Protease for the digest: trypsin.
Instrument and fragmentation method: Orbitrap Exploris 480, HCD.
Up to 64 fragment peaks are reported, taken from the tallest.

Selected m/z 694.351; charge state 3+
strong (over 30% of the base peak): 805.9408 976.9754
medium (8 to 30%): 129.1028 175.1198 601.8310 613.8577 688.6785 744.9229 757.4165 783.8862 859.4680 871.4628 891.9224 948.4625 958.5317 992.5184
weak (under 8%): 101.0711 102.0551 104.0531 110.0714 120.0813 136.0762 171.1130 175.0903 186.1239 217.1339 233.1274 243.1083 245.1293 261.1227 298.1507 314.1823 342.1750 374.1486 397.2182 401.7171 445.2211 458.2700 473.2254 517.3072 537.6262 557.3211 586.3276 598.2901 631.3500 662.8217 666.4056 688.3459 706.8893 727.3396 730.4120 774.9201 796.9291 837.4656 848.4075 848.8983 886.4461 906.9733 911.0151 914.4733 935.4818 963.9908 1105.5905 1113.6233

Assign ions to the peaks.
175.1198: y1, 401.7171: y6++, 598.2901: y9++, 662.8217: y10++, 727.3396: y11++, 783.8862: y12++, 848.4075: y13++, 891.9224: y14++, 948.4625: y15++, 976.9754: y16++, 186.1239: b2, 757.4165: b7, 886.4461: b8, 688.3459: p-H2O+++, 688.6785: p-NH3+++, 102.0551: imm E, 136.0762: imm Y

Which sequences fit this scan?
KGISELEEYTEGRVWER
ID confidence: almost certain

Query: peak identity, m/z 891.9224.
The peak at m/z 891.9224 is y14++: the last 14 residues (SELEEYTEGRVWER), charge 2+.